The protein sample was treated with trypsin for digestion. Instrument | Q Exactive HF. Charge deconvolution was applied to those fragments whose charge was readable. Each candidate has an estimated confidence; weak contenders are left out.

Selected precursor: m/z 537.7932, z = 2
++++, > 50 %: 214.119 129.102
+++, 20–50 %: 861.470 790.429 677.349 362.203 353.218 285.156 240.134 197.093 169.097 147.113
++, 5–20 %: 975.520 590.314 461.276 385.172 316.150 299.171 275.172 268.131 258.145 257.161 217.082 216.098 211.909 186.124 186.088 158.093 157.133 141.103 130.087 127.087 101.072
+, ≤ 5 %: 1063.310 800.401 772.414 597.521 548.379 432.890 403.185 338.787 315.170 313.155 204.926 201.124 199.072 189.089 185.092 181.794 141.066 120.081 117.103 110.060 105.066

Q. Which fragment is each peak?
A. y1 (147.113); y2 (275.172); y3 (362.203); y4 (461.276); y5 (590.314); y6 (677.349); y7 (790.429); y8 (861.470); y9 (975.520); b2 (214.119); b3 (285.156); y1-H2O (129.102); y1-NH3 (130.087); y2-NH3 (258.145); y7-H2O (772.414); b2-NH3 (197.093); b3-NH3 (268.131); a2 (186.124); a3 (257.161); internal-NA-CO (158.093); internal-NA (186.088); internal-SE-CO (189.089); internal-SE-H2O (199.072); internal-LS (201.124); internal-SQ (216.098); internal-SE (217.082); internal-NAL (299.171); internal-SEV (316.150); internal-SEVS (403.185); imm. Q (101.072)

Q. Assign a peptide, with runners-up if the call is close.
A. {"VNALSEVSQK": 0.99}

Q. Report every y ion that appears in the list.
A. y1, y2, y3, y4, y5, y6, y7, y8 and y9.

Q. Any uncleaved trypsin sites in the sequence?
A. None.